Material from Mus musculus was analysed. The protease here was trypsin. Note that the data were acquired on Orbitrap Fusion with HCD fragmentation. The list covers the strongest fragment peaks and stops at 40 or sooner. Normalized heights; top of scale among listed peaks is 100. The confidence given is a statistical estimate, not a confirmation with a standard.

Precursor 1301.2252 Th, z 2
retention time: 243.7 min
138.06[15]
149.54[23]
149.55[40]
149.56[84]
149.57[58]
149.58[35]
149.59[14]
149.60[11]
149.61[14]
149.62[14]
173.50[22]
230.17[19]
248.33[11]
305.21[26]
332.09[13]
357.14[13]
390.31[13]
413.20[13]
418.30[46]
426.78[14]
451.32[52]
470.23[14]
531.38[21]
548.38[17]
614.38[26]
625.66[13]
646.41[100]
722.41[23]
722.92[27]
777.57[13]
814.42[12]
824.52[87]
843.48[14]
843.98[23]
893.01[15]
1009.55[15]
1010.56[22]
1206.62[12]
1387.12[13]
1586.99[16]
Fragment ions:
mz,ion
451.32,y_1 +K(+304.21)
614.38,y_2 +Y
824.52,y_4 +PI
418.30,b_1 +(+304.21)-L
531.38,b_2 +L
646.41,b_3 +D
390.31,a_1
305.21,tag ion
Best hit: (+304.21)-LLDPQTNTEIANYPIYK(+304.21) 90%
Modified residues: a TMTpro tag on the N-terminus and a TMTpro tag on K17
Error: +0.4 ppm
Explained intensity: 36%
Backbone bonds with an ion: 6 of 16
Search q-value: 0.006
Source protein: Rab GTPase-activating protein 1 (Rabgap1, A2AWA9)
Observed mass: 2600.436 Da
Stretches of unproven order: P4-Y13, P14-I15